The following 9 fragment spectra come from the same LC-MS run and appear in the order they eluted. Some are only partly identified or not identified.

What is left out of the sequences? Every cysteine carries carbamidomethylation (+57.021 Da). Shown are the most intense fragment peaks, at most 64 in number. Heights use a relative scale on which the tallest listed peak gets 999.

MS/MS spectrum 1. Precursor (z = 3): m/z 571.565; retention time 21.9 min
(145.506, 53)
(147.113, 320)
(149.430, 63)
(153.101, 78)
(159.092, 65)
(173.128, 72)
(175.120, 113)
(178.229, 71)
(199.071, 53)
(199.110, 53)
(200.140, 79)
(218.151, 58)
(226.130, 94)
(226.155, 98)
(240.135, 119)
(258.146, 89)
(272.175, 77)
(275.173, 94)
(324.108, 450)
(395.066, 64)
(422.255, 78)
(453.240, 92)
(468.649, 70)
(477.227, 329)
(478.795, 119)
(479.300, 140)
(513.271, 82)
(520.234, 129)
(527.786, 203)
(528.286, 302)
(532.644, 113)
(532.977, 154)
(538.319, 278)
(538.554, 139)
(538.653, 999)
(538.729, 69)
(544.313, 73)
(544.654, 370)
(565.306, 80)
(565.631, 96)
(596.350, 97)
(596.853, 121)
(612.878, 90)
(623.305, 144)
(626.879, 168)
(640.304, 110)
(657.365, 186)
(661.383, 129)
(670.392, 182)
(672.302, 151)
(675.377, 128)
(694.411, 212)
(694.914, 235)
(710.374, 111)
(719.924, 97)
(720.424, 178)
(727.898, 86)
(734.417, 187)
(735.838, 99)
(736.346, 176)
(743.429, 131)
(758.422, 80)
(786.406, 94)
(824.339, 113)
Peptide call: unassigned

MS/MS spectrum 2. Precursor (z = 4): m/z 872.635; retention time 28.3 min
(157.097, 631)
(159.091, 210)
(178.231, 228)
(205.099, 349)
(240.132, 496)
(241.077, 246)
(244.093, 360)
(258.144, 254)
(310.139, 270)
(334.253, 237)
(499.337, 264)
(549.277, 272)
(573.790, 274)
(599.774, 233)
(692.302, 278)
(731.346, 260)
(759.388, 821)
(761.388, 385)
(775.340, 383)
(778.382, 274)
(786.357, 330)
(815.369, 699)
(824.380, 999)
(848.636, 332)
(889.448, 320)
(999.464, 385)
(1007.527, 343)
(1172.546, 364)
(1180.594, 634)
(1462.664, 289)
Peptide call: unidentified

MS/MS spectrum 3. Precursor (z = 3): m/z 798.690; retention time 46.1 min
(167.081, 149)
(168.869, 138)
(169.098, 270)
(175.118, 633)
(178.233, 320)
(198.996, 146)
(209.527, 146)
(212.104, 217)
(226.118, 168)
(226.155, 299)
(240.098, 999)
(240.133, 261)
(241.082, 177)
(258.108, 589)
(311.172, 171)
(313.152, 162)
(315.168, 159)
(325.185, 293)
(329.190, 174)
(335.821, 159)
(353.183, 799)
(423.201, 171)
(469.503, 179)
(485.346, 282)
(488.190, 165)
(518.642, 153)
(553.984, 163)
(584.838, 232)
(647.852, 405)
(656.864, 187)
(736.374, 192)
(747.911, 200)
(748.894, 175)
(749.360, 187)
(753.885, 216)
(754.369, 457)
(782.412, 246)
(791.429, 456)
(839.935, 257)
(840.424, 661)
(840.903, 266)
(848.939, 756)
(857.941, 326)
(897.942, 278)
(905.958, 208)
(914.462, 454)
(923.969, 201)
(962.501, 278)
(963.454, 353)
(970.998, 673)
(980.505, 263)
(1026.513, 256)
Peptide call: unassigned

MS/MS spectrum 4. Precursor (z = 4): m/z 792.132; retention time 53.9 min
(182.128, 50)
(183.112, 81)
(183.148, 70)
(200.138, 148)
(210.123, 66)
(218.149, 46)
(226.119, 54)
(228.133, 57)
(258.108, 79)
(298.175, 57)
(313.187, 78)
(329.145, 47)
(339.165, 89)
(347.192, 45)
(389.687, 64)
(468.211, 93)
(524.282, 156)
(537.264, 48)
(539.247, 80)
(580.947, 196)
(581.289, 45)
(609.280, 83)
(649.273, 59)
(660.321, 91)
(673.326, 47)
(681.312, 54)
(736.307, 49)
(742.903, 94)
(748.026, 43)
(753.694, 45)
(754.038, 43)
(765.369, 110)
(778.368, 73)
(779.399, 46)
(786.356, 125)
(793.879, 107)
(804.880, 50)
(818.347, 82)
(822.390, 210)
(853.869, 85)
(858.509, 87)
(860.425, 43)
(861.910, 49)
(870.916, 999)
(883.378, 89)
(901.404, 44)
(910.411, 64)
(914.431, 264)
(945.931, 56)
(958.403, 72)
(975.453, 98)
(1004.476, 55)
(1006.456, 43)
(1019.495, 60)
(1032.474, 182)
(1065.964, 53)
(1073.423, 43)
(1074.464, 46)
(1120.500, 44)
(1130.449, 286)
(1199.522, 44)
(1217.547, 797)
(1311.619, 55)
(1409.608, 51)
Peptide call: [Gln->pyro-Glu]-QLEEAQQRIQGANLEEKPAGGADEWQMR
Confidence: 60%
Ion assignments: y7 2+ at 468.21, y11 2+ at 609.28, y12 2+ at 673.33, y10 at 1120.50, y11-H2O at 1199.52, y11 at 1217.55

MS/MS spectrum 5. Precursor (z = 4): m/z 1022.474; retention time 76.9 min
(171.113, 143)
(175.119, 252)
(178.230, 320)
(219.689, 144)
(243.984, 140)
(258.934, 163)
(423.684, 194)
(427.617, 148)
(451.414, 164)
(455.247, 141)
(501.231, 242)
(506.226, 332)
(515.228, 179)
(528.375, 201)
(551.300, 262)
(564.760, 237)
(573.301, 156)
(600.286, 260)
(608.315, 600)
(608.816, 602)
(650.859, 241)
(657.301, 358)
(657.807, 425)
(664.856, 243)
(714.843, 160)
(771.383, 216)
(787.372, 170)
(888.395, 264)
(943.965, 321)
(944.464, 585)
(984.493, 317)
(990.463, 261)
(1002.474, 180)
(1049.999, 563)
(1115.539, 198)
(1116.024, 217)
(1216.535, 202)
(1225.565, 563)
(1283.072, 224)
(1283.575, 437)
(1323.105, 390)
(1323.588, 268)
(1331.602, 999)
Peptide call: RRLS[Phospho]DSSFVANLPNGYMPDLQRPESSSSSPASPATER
Confidence: 35%
Other candidates: RRLSDS[Phospho]SFVANLPNGYMPDLQRPESSSSSPASPATER (30%); RRLSDSS[Phospho]FVANLPNGYMPDLQRPESSSSSPASPATER (25%)
Same sequence; the site is what is uncertain.
Ion assignments for the leading candidate: y1 at 175.12, b8-H2O 2+ at 506.23, b8 2+ at 515.23, b10-H3PO4 2+ at 551.30, b9 2+ at 564.76, y5 at 573.30, b10 2+ at 600.29, b11-H3PO4 2+ at 608.32, b11-H3PO4 2+ iso1 at 608.82, b11 2+ at 657.30, b11 2+ iso1 at 657.81, b12-H3PO4 2+ at 664.86, y18 2+ at 943.97, y18 2+ iso1 at 944.46, y10-H2O at 984.49, y10 at 1002.47, y20 2+ at 1050.00, y21 2+ at 1115.54, y23 2+ at 1225.57

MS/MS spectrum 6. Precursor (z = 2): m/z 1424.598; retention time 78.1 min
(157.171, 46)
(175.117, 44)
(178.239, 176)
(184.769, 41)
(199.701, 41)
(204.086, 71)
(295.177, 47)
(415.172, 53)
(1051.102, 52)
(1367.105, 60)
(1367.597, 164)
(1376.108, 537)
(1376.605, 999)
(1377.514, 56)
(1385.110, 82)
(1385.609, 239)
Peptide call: unknown

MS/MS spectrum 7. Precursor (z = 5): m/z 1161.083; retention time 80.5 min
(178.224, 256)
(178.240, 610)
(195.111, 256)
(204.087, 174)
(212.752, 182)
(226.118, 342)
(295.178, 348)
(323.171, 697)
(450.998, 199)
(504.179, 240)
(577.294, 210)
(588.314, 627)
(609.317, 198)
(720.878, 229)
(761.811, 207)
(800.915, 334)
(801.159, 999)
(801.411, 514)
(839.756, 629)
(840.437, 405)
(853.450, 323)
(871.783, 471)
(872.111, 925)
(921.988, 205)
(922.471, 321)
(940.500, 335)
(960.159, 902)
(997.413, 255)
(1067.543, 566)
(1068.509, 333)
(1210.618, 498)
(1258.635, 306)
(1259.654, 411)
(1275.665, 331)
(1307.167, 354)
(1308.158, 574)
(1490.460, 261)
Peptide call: unidentified

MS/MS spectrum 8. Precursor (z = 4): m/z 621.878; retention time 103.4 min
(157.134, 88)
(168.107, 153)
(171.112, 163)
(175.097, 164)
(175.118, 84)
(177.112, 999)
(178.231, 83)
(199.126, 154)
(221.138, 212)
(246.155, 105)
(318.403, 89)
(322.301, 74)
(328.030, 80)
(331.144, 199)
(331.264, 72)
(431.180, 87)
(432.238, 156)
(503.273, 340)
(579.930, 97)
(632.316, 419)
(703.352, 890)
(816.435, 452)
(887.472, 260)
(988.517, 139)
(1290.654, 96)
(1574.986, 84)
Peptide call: none found
A peptide near this m/z would explain some peaks: AVCMLSNTTAIAEAWAR/3 at m/z 622.31, with b2 at 171.11, y1 at 175.12, y2 at 246.16, b3 at 331.14, y3 at 432.24, y4 at 503.27, y5 at 632.32, y6 at 703.35, y7 at 816.44, y8 at 887.47, y9 at 988.52

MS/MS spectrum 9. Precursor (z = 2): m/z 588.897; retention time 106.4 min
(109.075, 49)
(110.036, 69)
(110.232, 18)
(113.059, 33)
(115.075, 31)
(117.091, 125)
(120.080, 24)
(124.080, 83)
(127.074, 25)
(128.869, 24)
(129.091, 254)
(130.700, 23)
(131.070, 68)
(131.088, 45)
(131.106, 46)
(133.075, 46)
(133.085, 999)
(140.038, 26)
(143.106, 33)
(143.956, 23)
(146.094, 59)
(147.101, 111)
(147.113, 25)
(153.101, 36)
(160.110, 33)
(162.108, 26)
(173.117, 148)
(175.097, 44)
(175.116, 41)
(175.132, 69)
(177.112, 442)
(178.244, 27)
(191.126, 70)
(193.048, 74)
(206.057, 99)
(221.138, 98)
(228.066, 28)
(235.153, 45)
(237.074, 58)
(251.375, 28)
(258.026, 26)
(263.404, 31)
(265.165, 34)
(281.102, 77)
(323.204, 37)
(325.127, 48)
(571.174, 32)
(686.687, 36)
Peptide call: none found

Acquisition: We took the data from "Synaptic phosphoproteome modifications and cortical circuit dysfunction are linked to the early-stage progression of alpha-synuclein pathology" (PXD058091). Origin (species): Mus musculus. Conditions of this sample: strain: C57; material: sensorimotor cortex homogenate; treatment: alpha-synuclein preformed fibrils; time: 3 months post-injection; extract: phosphopeptide enrichment (PolyMAC). Cleaved with trypsin. For these measurements the instrument was Orbitrap Fusion Lumos and fragmentation was done by HCD.